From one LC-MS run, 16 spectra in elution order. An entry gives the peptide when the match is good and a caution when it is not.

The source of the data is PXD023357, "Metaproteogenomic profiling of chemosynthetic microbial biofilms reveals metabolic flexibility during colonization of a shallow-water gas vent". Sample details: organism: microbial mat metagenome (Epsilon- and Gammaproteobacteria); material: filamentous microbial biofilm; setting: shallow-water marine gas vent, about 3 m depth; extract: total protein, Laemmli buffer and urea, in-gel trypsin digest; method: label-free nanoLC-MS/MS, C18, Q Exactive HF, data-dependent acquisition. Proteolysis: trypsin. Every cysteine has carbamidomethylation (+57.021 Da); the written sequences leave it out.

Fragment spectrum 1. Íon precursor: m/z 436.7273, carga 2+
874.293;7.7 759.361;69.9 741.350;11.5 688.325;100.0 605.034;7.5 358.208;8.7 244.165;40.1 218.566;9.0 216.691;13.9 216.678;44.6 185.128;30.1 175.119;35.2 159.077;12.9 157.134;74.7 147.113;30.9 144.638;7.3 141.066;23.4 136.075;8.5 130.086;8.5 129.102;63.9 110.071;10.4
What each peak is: y1 +K (147.113), y2 +P (244.165), y3 +N (358.208), y6 +SNE (688.325), y7 +A (759.361), b2 +LA (185.128), y1-H2O (129.102), y1-NH3 (130.086), y7-H2O (741.350), a2 (157.134), int. AS-H2O (141.066), int. AS (159.077)
Sequence: LASNENPK [probable, 90%]

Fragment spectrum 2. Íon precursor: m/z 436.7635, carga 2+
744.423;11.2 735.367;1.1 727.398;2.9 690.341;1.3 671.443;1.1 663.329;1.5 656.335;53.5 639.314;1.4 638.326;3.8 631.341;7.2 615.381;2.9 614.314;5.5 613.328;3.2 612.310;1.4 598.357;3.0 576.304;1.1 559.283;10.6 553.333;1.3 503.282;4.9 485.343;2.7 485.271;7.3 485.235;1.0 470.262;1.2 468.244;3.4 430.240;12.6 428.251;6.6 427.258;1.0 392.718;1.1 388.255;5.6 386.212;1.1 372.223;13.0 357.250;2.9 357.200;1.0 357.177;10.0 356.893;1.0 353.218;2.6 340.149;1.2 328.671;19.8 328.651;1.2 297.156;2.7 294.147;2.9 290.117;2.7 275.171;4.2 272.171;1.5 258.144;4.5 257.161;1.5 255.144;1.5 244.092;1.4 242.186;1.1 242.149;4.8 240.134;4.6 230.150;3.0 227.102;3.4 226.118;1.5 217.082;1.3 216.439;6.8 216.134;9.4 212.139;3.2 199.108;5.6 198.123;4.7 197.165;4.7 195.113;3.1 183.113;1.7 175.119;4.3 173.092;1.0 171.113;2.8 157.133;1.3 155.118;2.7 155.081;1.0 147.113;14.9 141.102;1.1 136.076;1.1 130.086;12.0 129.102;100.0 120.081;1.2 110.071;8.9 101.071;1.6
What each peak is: y1 +K (147.113), y2 +Q (275.171), y3 +I (388.255), y5 +EN (631.341), y6 +L (744.423), b2 +KL (242.186), b4 +EN (485.271), b5 +I (598.357), y1-H2O (129.102), y1-NH3 (130.086), y2-H2O (257.161), y2-NH3 (258.144), y5-H2O (613.328), y5-NH3 (614.314), y6-NH3 (727.398), b3-H2O (353.218), b4-NH3 (468.244), parent-NH3²⁺ (428.251), int. LEN (357.177), int. LENI (470.262), int. ENIQ (485.235), Imm-Q (101.071)
Sequence: KLENIQK [likely, 75%]

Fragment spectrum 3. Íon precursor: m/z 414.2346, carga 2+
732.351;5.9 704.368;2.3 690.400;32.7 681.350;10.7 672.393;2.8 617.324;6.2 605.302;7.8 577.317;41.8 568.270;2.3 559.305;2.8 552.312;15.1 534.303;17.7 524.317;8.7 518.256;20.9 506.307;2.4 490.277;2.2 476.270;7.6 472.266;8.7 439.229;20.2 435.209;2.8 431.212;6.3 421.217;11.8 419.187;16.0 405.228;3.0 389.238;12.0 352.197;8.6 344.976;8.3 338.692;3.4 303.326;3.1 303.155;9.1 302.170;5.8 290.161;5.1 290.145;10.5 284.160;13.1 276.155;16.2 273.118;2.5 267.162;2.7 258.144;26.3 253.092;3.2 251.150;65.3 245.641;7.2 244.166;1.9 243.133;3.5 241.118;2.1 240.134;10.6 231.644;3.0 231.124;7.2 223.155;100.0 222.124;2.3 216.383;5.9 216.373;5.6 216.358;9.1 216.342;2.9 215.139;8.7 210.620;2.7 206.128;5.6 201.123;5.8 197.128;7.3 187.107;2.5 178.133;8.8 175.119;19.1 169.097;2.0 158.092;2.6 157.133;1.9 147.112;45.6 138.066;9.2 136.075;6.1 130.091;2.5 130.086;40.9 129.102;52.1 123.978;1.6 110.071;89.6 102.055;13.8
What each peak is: y1 +K (147.112), y3 +EI (389.238), y4 +S (476.270), y5 +T (577.317), y6 +I (690.400), b2 +HI (251.150), b3 +T (352.197), b4 +S (439.229), b5 +E (568.270), b6 +I (681.350), y1-H2O (129.102), y1-NH3 (130.086), y5-H2O (559.305), y6-H2O (672.393), b4-H2O (421.217), a2 (223.155), parent-H2O²⁺ (405.228), int. IT-H2O (197.128), int. IT (215.139), int. EI (243.133), int. ITS-H2O (284.160), int. ITS (302.170), int. ITSE (431.212), Imm-E (102.055), Imm-H (110.071)
Sequence: HITSEIK [probable, 85%]

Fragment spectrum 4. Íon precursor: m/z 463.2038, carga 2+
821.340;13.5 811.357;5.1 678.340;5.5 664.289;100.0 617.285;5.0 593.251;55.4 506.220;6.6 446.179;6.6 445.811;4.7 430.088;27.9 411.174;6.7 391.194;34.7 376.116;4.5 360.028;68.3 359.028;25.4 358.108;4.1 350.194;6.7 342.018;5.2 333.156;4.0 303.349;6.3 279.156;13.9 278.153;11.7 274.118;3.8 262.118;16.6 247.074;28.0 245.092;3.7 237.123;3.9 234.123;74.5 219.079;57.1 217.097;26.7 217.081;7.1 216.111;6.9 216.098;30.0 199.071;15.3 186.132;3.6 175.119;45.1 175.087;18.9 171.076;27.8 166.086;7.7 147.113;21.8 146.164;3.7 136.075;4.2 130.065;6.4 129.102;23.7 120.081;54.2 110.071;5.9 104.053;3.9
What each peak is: y1 +R (175.119), y3 +TD (391.194), y4 +D (506.220), y5 +S (593.251), y6 +A (664.289), y7 +F (811.357), b2 +NF (262.118), b3 +A (333.156), b2-NH3 (245.092), a2 (234.123), int. DT-H2O (199.071), int. DT (217.081), Imm-F (120.081)
Sequence: NFASDTDR [confident, 98%]

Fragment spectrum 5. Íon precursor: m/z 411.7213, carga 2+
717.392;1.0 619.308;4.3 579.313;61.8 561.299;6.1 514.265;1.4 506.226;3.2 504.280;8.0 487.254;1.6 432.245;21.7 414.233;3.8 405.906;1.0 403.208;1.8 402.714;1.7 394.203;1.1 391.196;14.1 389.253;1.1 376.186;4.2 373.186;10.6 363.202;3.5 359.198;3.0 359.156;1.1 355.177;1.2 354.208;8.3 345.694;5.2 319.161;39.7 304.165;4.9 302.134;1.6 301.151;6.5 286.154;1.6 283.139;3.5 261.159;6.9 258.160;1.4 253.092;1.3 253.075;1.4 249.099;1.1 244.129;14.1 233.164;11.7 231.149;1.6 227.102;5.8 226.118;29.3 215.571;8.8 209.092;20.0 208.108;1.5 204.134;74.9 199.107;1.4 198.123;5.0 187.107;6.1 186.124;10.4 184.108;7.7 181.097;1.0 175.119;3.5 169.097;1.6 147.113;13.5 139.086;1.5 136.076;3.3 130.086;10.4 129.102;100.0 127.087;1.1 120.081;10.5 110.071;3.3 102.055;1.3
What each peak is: y1 +K (147.113), y2 +G (204.134), y3 +D (319.161), y4 +I (432.245), y5 +F (579.313), y6²⁺ +K (354.208), b2 +DK (244.129), b3 +F (391.196), b4 +I (504.280), b5 +D (619.308), y1-H2O (129.102), y1-NH3 (130.086), y2-H2O (186.124), y2-NH3 (187.107), y3-H2O (301.151), y3-NH3 (302.134), y4-H2O (414.233), y5-H2O (561.299), y6-NH3²⁺ (345.694), b2-H2O (226.118), b2-NH3 (227.102), b3-H2O (373.186), b4-NH3 (487.254), a3 (363.202), parent-H2O²⁺ (402.714), parent-NH3²⁺ (403.208), int. FI-CO (233.164), int. FI (261.159), int. FID (376.186), int. KFI (389.253), Imm-F (120.081)
Sequence: DKFIDGK [probable, 95%]

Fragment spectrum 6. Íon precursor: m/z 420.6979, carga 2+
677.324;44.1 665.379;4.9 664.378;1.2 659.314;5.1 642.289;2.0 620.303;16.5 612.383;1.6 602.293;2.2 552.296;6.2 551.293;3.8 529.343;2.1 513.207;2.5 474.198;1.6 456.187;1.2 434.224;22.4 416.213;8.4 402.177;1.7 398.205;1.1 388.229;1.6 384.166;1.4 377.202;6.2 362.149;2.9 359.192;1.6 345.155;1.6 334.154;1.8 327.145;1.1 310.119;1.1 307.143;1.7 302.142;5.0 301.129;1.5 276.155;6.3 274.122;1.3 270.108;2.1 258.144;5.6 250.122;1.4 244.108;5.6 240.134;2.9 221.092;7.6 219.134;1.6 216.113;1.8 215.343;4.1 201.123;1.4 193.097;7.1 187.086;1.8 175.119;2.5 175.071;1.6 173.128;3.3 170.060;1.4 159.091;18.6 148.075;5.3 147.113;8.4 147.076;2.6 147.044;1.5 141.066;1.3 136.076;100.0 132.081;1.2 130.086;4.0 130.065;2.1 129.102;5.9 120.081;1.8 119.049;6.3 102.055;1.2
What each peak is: y1 +K (147.113), y2 +E (276.155), y3 +T (377.202), y4 +G (434.224), y5 +W (620.303), y6 +G (677.324), b2 +YG (221.092), y1-H2O (129.102), y1-NH3 (130.086), y2-H2O (258.144), y3-H2O (359.192), y4-H2O (416.213), y5-H2O (602.293), y5-NH3²⁺ (302.142), y6-H2O (659.314), a2 (193.097), int. GW-CO (216.113), int. GW (244.108), int. GWG (301.129), int. WGT-H2O (327.145), int. WGT (345.155), int. GWGT (402.177), int. WGTE (474.198), Imm-E (102.055), Imm-Y (136.076), Imm-W (159.091)
Sequence: YGWGTEK [confident, 98%]

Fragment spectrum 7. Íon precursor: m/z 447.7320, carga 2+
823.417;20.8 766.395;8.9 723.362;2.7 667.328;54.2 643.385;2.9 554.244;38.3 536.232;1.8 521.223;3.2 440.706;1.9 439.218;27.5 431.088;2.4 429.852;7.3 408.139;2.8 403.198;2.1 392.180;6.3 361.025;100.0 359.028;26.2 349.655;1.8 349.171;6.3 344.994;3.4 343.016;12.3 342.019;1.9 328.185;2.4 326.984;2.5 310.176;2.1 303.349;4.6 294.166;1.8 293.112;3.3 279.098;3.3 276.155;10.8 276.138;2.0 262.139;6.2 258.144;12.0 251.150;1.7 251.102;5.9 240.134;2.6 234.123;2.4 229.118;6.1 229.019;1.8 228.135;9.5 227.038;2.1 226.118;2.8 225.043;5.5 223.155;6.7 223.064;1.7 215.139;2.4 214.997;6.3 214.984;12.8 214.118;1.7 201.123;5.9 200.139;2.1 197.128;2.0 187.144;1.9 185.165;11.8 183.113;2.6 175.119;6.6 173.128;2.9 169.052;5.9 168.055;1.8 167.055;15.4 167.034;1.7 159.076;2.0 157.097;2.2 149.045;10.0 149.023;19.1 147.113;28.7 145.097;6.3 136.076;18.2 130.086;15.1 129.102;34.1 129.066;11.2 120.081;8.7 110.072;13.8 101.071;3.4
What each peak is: y1 +K (147.113), y2 +E (276.155), y3 +Y (439.218), y4 +D (554.244), y5 +I (667.328), y6 +V (766.395), y7 +G (823.417), b2 +AG (129.066), b3 +V (228.135), y1-H2O (129.102), y1-NH3 (130.086), y2-H2O (258.144), y4-H2O (536.232), a2 (101.071), a3 (200.139), int. VID (328.185), int. IDY (392.180), int. DYE (408.139), int. IDYE (521.223), Imm-Y (136.076)
Sequence: AGVIDYEK [confident, 98%]

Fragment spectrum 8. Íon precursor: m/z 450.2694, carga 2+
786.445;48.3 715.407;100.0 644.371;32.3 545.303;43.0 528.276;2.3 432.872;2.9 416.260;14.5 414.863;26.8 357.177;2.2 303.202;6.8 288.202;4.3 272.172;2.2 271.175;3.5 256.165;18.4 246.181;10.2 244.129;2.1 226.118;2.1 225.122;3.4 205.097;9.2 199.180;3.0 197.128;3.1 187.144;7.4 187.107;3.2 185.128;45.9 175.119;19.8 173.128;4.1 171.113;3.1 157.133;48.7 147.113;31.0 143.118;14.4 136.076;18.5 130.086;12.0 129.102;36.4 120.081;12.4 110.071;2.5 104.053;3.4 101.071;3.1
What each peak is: y1 +R (175.119), y2 +L (288.202), y3 +Q (416.260), y4 +E (545.303), y5 +V (644.371), y6 +A (715.407), y7 +A (786.445), b2 +LA (185.128), b3 +A (256.165), y2-NH3 (271.175), y4-NH3 (528.276), a2 (157.133), int. AV-CO (143.118), int. AV (171.113), int. VEQ (357.177), Imm-Q (101.071)
Sequence: LAAVEQLR [confident, 99%]

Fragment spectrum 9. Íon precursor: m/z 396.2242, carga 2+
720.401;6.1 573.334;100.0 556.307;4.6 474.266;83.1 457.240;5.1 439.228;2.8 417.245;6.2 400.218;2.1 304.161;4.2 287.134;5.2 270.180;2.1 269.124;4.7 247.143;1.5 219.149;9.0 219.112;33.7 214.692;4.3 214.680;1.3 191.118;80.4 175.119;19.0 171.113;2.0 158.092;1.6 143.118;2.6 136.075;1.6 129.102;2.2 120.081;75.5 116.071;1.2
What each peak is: y1 +R (175.119), y2 +E (304.161), y3 +L (417.245), y4 +G (474.266), y5 +V (573.334), y6 +F (720.401), b2 +AF (219.112), y1-NH3 (158.092), y2-NH3 (287.134), y3-NH3 (400.218), y4-NH3 (457.240), y5-NH3 (556.307), a2 (191.118), int. GL-CO (143.118), int. GL (171.113), int. FV-CO (219.149), int. FV (247.143), int. VGL (270.180), Imm-F (120.081)
Sequence: AFVGLER [confident, 98%]

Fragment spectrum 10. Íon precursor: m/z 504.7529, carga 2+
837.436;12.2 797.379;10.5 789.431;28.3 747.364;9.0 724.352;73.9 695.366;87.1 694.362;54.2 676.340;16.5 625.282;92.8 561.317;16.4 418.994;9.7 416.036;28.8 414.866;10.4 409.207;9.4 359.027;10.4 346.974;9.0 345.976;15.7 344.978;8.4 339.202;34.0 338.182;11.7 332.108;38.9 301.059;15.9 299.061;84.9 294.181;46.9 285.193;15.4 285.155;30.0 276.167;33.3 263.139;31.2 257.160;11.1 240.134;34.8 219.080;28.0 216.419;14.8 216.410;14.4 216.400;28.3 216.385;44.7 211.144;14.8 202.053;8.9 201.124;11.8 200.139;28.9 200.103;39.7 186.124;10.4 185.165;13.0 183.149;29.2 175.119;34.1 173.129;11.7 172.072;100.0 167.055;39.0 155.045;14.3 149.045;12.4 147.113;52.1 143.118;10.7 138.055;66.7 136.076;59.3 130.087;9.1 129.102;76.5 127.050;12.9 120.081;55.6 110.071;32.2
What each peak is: y1 +K (147.113), y2 +F (294.181), y3 +D (409.207), y5 +SE (625.282), y6 +V (724.352), y7 +I (837.436), b2 +GN (172.072), b3 +I (285.155), y1-H2O (129.102), y1-NH3 (130.087), b2-NH3 (155.045), a3 (257.160), int. SED (332.108), Imm-F (120.081)
Sequence: GNIVSEDFK [probable, 95%]

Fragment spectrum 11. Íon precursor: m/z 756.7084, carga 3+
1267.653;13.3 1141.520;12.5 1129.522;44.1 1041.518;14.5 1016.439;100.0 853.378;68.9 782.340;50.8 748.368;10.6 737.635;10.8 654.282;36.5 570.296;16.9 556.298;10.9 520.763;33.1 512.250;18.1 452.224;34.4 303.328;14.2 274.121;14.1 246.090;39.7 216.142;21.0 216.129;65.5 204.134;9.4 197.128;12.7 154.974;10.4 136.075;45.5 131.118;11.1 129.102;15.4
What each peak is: y3 +YNR (452.224), y5 +SD (654.282), y6 +Q (782.340), y7 +A (853.378), y8 +Y (1016.439), y9 +L (1129.522), b2 +IC (274.121), b10²⁺ (520.763), b11²⁺ +V (570.296), b10-NH3²⁺ (512.250), Imm-Y (136.075)
Sequence: ICGDKPLAANVLYAQSDYNR [probable, 90%]

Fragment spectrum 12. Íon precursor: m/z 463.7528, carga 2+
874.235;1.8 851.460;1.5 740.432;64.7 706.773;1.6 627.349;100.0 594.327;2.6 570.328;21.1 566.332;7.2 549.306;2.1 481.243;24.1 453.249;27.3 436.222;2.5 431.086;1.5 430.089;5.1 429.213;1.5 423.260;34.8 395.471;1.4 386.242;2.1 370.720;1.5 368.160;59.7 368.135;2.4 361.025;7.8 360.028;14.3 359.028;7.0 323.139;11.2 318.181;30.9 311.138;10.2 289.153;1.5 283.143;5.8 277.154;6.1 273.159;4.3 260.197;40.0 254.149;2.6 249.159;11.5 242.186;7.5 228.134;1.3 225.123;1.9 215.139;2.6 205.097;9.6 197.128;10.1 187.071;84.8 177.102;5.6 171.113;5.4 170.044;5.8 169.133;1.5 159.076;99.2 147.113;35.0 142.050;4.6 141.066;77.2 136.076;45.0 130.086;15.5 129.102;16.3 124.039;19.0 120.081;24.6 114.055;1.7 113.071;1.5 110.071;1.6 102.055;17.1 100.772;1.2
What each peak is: y1 +K (147.113), y2 +I (260.197), y3 +Y (423.260), y4 +F (570.328), y5 +G (627.349), y6 +L (740.432), y6²⁺ (370.720), b2 +GE (187.071), y1-H2O (129.102), y1-NH3 (130.086), y2-H2O (242.186), y4-NH3²⁺ (277.154), y7-H2O (851.460), a2 (159.076), int. LG (171.113), int. GF-CO (177.102), int. GF (205.097), int. FY-CO (283.143), int. FY (311.138), int. LGF (318.181), int. GFY (368.160), int. LGFY (481.243), Imm-E (102.055), Imm-F (120.081), Imm-Y (136.076)
Sequence: GELGFYIK [confident, 98%]

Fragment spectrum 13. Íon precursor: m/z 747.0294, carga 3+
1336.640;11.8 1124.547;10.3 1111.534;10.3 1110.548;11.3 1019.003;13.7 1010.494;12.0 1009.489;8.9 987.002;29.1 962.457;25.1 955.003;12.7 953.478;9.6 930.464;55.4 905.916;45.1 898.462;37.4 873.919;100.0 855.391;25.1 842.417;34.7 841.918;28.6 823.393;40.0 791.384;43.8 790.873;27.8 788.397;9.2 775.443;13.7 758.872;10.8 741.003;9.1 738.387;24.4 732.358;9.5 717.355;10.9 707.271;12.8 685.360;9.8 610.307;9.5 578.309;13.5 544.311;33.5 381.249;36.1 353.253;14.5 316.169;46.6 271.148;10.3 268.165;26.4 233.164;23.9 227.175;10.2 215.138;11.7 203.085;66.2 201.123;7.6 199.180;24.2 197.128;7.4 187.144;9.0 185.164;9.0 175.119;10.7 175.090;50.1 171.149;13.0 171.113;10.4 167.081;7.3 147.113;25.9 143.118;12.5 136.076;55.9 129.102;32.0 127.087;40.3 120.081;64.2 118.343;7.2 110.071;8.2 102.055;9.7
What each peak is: y1 +R (175.119), y10²⁺ (610.307), y12²⁺ +VD (717.355), y13²⁺ +M[+15.9949] (790.873), y14²⁺ +E (855.391), y15²⁺ +T (905.916), y16²⁺ +L (962.457), y17²⁺ +L (1019.003), b2 +AM (203.085), b3 +L (316.169), y10-CH4SO²⁺ (578.309), y12-CH4SO²⁺ (685.360), y13-CH4SO²⁺ (758.872), y14-CH4SO²⁺ (823.393), y15-CH4SO²⁺ (873.919), y16-CH4SO²⁺ (930.464), y17-CH4SO²⁺ (987.002), y17-NH3²⁺ (1010.494), a2 (175.090), Imm-E (102.055)
Sequence: AMLLTEM[+15.9949]VDEEVAM[+15.9949]REIAR [probable, 90%]

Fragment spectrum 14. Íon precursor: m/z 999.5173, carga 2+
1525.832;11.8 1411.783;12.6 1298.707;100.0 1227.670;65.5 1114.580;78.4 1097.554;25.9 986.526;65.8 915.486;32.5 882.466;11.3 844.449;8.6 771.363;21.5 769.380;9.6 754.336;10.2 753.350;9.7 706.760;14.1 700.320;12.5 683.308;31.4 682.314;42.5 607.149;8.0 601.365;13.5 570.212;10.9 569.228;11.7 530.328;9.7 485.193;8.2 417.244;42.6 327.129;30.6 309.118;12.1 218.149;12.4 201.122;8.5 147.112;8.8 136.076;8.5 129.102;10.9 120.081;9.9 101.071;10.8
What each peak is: y1 +K (147.112), y2 +A (218.149), y4 +QA (417.244), y5 +I (530.328), y6 +A (601.365), y8 +EN (844.449), y9 +A (915.486), y10 +A (986.526), y11 +Q (1114.580), y12 +I (1227.670), y13 +A (1298.707), y14 +I (1411.783), y15 +N (1525.832), b6 (700.320), b7 +A (771.363), y1-H2O (129.102), y2-NH3 (201.122), y11-NH3 (1097.554), y17-H2O²⁺ (882.466), b3-H2O (327.129), b5-H2O (569.228), b5-NH3 (570.212), b6-H2O (682.314), b7-H2O (753.350), b7-NH3 (754.336), Imm-Q (101.071)
Sequence: ESQQNIAIQAAENAIQAAK [confident, 99%]

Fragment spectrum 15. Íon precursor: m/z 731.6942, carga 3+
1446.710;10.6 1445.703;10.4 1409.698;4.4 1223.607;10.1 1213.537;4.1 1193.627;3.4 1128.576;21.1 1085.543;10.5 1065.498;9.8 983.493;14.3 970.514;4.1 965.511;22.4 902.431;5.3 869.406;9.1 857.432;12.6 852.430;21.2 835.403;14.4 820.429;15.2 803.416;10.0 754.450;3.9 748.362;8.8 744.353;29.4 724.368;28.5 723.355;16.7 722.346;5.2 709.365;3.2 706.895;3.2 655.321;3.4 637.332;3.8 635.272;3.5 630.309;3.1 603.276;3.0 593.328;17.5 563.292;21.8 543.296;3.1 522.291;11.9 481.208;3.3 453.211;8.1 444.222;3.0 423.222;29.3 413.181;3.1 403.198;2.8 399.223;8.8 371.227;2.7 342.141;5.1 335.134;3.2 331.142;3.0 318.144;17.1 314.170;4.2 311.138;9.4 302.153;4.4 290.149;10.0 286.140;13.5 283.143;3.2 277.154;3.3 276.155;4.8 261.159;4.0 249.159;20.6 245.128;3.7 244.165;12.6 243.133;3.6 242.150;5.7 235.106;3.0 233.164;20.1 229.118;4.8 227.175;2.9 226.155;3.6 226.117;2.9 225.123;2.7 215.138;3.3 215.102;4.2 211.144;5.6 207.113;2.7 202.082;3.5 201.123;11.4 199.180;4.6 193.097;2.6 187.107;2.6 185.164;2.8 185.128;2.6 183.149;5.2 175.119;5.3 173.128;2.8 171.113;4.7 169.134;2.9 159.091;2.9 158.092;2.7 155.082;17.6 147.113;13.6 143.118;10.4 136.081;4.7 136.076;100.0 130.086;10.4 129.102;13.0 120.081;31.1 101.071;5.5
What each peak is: none made
Sequence: not identified

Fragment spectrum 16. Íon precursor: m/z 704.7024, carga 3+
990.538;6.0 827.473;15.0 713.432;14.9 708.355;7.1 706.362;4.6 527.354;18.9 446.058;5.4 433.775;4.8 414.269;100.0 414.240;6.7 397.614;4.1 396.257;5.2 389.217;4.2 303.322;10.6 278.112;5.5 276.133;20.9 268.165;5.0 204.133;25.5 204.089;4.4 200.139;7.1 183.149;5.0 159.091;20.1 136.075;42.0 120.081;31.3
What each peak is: none made
Sequence: unassigned